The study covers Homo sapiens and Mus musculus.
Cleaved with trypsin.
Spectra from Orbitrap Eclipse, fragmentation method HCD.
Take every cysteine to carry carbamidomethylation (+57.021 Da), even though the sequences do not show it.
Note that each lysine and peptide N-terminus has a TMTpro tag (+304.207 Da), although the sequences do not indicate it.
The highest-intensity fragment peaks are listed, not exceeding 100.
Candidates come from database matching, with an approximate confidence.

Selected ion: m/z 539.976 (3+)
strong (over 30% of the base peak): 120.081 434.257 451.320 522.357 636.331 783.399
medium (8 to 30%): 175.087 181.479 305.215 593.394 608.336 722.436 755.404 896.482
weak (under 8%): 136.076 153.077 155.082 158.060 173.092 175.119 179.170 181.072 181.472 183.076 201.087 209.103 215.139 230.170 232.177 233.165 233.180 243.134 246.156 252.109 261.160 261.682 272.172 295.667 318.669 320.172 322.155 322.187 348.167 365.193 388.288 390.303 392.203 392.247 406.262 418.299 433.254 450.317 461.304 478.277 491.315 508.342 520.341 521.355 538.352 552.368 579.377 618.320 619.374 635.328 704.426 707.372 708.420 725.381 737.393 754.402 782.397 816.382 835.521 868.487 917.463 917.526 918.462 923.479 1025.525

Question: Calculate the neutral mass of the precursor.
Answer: First m/z − 1.00728, then × 3: 1616.906 Da.

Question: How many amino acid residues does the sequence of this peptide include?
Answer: Residues: 8.

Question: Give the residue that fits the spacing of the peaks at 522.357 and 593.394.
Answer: That is a gap of 71.037, so it matches alanine (A) (residue mass 71.037).

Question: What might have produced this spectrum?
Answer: EW[Oxidation]FLEAAK
Match probability: 0.90

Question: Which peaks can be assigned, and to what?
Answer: 451.320 = y1, 522.357 = y2, 261.682 = y2 2+, 593.394 = y3, 722.436 = y4, 835.521 = y5, 434.257 = b1, 636.331 = b2, 783.399 = b3, 896.482 = b4, 1025.525 = b5, 704.426 = y4-H2O, 618.320 = b2-H2O, 406.262 = a1, 608.336 = a2, 755.404 = a3, 868.487 = a4, 173.092 = internal EA-CO, 183.076 = internal EA-H2O, 201.087 = internal EA, 215.139 = internal LE-CO, 233.165 = internal FL-CO, 243.134 = internal LE, 261.160 = internal FL, 120.081 = imm F, 305.215 = tag ion

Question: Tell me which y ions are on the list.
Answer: y1, y2, y3, y4 and y5.